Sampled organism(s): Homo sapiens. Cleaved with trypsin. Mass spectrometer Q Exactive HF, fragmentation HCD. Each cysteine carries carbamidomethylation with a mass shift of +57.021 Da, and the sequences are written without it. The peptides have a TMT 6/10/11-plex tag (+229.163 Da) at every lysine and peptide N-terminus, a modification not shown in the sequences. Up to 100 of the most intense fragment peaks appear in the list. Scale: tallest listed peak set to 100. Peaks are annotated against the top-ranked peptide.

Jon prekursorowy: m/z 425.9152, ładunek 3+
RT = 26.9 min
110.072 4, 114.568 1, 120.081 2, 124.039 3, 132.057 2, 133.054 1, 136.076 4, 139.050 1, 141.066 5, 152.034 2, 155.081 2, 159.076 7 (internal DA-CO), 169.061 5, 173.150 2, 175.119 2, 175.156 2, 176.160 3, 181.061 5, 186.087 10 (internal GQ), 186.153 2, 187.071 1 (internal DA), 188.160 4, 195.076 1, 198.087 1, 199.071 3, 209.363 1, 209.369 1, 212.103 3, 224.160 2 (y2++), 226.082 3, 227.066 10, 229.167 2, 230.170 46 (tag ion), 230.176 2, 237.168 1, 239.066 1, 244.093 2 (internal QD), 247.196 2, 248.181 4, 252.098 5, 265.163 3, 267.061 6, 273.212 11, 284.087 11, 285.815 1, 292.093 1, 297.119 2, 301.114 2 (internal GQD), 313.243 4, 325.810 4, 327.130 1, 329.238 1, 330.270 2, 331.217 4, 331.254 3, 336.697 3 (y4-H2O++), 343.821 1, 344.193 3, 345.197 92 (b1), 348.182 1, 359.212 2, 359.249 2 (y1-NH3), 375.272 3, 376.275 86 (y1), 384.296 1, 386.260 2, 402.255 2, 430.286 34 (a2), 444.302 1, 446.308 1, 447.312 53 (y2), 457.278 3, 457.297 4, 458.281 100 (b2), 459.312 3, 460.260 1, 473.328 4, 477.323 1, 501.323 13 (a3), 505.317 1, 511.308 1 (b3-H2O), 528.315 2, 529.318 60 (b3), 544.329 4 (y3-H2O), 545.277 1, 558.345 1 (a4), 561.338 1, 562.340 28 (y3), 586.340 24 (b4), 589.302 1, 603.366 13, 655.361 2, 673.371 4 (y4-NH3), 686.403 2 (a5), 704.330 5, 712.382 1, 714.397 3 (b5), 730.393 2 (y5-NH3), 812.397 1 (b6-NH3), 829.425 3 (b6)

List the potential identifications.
{"DLAGQDAK": "99%"}

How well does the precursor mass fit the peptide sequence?
Theoretical m/z 425.9151; mass error +0.1 ppm.